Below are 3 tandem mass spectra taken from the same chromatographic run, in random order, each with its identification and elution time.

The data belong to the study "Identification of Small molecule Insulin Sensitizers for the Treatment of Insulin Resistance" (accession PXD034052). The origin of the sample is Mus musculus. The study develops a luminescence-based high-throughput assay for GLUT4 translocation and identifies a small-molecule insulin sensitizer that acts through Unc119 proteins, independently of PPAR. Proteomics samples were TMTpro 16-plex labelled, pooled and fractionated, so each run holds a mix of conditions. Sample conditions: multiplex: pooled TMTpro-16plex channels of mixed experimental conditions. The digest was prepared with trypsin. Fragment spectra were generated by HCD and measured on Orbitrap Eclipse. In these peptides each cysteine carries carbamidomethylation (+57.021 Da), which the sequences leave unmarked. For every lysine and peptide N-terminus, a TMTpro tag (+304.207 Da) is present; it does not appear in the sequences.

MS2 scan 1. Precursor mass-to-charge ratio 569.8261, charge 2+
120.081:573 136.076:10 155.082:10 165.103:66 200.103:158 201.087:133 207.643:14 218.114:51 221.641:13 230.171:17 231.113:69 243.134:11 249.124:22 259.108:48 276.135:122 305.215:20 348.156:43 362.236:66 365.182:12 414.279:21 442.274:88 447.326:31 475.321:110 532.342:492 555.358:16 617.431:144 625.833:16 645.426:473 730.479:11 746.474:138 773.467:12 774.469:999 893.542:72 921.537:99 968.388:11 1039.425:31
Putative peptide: GLGLEFQA [0.99]
Ions assigned:
y2: 218.114
y3: 365.182
b1: 362.236
b2: 475.321
b3: 532.342
b4: 645.426
b5: 774.469
b6: 921.537
y2-H2O: 200.103
y2-NH3: 201.087
y3-NH3: 348.156
a2: 447.326
a4: 617.431
a5: 746.474
a6: 893.542
int LE: 243.134
int FQ: 276.135
imm(F): 120.081
cleaved tag: 305.215
RT: 48.5 min

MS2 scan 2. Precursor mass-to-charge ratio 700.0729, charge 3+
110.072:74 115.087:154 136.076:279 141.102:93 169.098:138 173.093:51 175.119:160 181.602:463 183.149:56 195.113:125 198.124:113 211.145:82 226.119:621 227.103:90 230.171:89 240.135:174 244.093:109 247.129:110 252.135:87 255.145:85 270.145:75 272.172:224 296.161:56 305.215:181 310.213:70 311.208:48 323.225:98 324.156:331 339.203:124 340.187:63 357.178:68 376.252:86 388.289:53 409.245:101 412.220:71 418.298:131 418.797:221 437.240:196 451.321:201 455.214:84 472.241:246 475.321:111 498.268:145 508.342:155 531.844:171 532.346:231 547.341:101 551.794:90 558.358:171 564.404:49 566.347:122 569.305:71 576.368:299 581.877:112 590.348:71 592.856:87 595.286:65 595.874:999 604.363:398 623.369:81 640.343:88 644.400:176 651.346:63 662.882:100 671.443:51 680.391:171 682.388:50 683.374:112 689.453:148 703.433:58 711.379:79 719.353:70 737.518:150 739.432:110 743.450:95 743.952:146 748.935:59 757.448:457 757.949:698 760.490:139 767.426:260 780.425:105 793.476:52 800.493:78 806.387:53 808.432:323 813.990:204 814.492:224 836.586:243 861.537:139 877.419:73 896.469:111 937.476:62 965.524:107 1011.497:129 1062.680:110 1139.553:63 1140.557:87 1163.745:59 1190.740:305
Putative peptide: KVPEQPPELPQLD [0.99]
Ions assigned:
y2: 247.129
y4: 472.241
b1: 737.518
b2: 836.586
b2++: 418.797
b4: 1062.680
b4++: 531.844
b5: 1190.740
b5++: 595.874
b6++: 644.400
b8++: 757.448
b9++: 813.990
y3-H2O: 357.178
y4-NH3: 455.214
b8-NH3++: 748.935
int PPE: 324.156
int LPQ: 339.203
int PEL: 340.187
int PPEL: 437.240
cleaved tag: 305.215
b8++ 13C: 757.949
b9++ 13C: 814.492
RT: 43.0 min

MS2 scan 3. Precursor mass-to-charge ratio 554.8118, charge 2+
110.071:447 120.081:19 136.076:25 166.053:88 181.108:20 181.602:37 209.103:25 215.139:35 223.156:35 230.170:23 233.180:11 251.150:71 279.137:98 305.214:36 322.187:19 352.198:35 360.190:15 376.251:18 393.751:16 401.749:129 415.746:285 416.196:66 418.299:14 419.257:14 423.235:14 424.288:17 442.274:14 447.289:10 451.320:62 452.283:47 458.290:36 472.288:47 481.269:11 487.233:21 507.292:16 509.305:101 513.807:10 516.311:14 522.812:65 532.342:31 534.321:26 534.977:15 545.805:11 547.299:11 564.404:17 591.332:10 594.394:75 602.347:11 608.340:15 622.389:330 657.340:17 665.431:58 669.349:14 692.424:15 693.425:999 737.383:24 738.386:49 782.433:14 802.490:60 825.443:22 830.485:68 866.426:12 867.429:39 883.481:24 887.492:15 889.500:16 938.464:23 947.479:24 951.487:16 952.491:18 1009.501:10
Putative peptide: FGLAHLM(ox) [0.99]
Ions assigned:
y1: 166.053
y2: 279.137
y3: 416.196
y4: 487.233
y6: 657.340
b1: 452.283
b2: 509.305
b3: 622.389
b4: 693.425
b5: 830.485
b5++: 415.746
b6++: 472.288
y2-CH4SO: 215.139
y3-CH4SO: 352.198
y4-CH4SO: 423.235
a1: 424.288
a3: 594.394
a4: 665.431
a5: 802.490
precursor-CH4SO++: 522.812
precursor-H2O++: 545.805
int AH-CO: 181.108
int AH: 209.103
int HL-CO: 223.156
int HL: 251.150
int LAH: 322.187
imm(H): 110.071
imm(F): 120.081
cleaved tag: 305.214
RT: 31.2 min